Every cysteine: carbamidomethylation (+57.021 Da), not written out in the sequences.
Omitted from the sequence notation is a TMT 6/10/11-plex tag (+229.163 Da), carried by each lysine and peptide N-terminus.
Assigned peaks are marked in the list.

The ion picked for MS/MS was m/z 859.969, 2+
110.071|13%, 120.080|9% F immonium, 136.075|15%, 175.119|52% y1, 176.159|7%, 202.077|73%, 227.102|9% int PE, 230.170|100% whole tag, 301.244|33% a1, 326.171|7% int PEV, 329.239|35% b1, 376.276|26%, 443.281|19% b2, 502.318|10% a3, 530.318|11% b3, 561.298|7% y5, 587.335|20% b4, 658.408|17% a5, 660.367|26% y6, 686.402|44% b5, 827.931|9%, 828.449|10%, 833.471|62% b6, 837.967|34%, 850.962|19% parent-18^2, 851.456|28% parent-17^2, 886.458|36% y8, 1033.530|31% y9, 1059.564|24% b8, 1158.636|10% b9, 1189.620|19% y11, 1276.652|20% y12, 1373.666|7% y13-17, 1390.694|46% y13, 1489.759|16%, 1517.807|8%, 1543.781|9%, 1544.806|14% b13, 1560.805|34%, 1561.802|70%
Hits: {"VNSGVFPEVSGLER": 0.99}
Modified residues: only the fixed ones; Formula: C73[13C]4H124N19[15N]O24; Theoretical neutral mass: 1717.9202 Da; Bonds covered: 9 of 13; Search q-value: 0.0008; Measured neutral mass: 1717.923 Da

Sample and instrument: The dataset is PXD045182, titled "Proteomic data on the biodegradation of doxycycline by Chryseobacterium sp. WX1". This sample is of Chryseobacterium sp. P567 origin. Sample conditions: strain: WX1; material: cells; time: 24 h; medium: doxycycline degradation medium. Cleaved with trypsin. Instrument used: Orbitrap Exploris 480. Fragmentation used: HCD.